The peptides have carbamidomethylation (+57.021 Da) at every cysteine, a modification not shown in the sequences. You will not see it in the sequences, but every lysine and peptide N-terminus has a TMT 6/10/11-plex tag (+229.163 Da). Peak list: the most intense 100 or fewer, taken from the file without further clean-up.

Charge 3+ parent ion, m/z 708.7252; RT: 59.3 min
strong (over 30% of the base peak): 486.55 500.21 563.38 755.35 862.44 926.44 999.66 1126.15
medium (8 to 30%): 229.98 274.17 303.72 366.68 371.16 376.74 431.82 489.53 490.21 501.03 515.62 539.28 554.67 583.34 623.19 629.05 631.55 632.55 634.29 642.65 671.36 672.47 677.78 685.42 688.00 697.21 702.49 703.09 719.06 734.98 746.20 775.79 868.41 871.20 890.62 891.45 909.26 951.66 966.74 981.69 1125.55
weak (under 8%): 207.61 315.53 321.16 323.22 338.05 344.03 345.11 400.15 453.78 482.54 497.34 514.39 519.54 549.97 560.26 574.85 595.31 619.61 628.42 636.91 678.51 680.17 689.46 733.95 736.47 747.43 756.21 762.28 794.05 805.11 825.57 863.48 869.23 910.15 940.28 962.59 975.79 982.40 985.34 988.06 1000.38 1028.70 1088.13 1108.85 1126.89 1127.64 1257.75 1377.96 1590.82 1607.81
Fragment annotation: y7 (755.35); b7 (999.66); b6 (862.44); b7++ (500.21); y10++ (563.38); b15++ (926.44); y10 (1125.55); y16++ (891.45); b4 (634.29); b10++ (685.42); y13++ (746.20); b11+++ (489.53); y8 (868.41); b6++ (431.82); b9++ (629.05); b16-H2O++ (966.74); y2 (274.17); b14++ (890.62); y8 iso1 (869.23); y7 iso1 (756.21); b6 iso1 (863.48); b2 (400.15); b3 (497.34); y12++ (689.46); b5 (747.43); b11++ (733.95)
Peptide candidates:
1. LGPHIDHPCLPLAEAVR: 99%
Mods: only the fixed ones; Calculated monoisotopic mass: 2123.1513 Da; Error: +1.2 ppm; Backbone bonds with an ion: 12 of 16; Organism: Mus musculus; Order taken from the database: P8-C9, L12-E14, V16-R17

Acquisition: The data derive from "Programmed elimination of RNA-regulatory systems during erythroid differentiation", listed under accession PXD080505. Species in the dataset: Homo sapiens and Mus musculus. Peptides were produced with trypsin as the protease. Fragment ions were generated by CID. Fragment tolerance: 0.5 m/z.